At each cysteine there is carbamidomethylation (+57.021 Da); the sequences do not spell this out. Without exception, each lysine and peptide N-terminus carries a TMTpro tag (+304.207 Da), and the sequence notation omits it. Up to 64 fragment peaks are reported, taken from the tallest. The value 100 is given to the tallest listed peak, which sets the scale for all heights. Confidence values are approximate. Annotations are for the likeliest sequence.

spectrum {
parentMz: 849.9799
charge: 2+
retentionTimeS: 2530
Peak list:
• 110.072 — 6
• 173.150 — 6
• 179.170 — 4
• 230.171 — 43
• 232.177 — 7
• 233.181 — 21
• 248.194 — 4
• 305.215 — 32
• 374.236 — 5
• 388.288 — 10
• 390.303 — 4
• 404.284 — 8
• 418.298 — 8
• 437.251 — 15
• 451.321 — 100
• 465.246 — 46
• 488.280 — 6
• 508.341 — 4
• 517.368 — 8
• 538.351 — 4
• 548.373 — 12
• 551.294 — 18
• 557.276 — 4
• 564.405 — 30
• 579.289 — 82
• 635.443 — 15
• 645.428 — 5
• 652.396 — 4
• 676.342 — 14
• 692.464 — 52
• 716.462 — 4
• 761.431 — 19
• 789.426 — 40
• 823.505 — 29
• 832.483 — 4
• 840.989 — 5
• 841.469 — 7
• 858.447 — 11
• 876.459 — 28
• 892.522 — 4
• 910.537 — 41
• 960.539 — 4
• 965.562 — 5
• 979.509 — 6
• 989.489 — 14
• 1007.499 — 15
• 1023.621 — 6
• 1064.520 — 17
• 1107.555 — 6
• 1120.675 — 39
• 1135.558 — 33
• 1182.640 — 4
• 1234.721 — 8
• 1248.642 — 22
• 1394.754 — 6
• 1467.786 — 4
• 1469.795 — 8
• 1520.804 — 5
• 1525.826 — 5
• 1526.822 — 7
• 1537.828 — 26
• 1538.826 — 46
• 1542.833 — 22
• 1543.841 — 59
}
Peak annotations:
* 451.321 = y1+
* 564.405 = y2+
* 635.443 = y3+
* 692.464 = y4+
* 823.505 = y5+
* 910.537 = y6+
* 1023.621 = y7+
* 1120.675 = y8+
* 1234.721 = y9+
* 465.246 = b1+
* 579.289 = b2+
* 676.342 = b3+
* 789.426 = b4+
* 876.459 = b5+
* 1007.499 = b6+
* 1064.520 = b7+
* 1135.558 = b8+
* 1248.642 = b9+
* 892.522 = y6-H2O+
* 858.447 = b5-H2O+
* 989.489 = b6-H2O+
* 437.251 = a1+
* 551.294 = a2+
* 761.431 = a4+
* 979.509 = a6+
* 841.469 = precursor-NH3++
* 557.276 = PLSMGA internal
* 305.215 = cleaved tag
Candidate sequences:
#1 CNPLSMGAIK (99%)
Monoisotopic mass: 1697.9454 Da; Mass error: -0.1 ppm; Explained intensity: 66%; Bonds covered: 9 of 9; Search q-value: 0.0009; Source protein: Palmitoyl-protein thioesterase 1 (PPT1, P50897); Protein's organism: Homo sapiens; Residues whose order the peaks leave open: none

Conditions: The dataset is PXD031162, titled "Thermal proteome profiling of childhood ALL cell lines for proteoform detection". Source organism: Homo sapiens. Proteolysis was carried out with trypsin. Spectra were acquired by HCD fragmentation; the instrument was Q Exactive HF.